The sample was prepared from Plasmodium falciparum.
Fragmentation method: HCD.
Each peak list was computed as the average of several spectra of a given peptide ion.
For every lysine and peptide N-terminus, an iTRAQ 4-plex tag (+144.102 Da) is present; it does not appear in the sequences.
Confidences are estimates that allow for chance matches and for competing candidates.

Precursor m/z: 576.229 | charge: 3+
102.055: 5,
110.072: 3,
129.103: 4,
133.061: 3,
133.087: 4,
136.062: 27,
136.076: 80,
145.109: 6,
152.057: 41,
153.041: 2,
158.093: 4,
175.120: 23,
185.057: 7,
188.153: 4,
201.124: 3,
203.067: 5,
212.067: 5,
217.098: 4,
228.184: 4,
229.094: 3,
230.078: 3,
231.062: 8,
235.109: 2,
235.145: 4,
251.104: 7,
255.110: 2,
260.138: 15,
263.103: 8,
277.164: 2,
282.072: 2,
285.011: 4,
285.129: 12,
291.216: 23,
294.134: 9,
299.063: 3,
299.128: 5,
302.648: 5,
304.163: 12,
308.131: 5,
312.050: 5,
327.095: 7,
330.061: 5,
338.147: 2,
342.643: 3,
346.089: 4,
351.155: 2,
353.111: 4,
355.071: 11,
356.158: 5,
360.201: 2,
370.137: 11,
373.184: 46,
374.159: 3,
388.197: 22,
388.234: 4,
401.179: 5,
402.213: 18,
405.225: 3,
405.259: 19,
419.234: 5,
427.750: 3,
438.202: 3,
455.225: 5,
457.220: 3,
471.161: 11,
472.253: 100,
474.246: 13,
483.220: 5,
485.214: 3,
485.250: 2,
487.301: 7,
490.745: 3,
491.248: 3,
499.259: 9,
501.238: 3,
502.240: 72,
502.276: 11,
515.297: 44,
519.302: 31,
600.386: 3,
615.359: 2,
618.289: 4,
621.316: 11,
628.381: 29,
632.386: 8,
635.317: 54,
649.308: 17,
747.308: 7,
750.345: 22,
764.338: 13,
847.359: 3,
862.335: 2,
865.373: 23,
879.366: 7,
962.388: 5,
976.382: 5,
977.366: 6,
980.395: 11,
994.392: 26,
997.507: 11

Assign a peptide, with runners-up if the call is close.
DQNFDDDYVS(ph)ER, high, 99%

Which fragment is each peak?
102.055 [imm. E]; 136.076 [imm. Y]; 145.109 [tag ion]; 158.093 [y1-NH3]; 175.120 [y1]; 203.067 [internal-DD-CO]; 231.062 [internal-DD]; 235.109 [internal-FD-CO]; 260.138 [b1]; 263.103 [internal-FD]; 304.163 [y2]; 346.089 [internal-DDD]; 360.201 [a2]; 373.184 [y3-H3PO4]; 388.197 [b2]; 471.161 [y3]; 472.253 [y4-H3PO4]; 474.246 [a3]; 485.214 [b3-NH3]; 502.240 [b3]; 621.316 [a4]; 635.317 [y5-H3PO4]; 649.308 [b4]; 747.308 [b5-NH3]; 750.345 [y6-H3PO4]; 764.338 [b5]; 862.335 [b6-NH3]; 865.373 [y7-H3PO4]; 879.366 [b6]; 976.382 [b7-H2O]; 977.366 [b7-NH3]; 980.395 [y8-H3PO4]; 994.392 [b7]

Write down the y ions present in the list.
y1, y2 and y3.

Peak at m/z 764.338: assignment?
It is b5 at m/z 764.338: the first 5 residues (DQNFD), charge 1+.

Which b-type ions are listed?
b1, b2, b3, b4, b5, b6 and b7.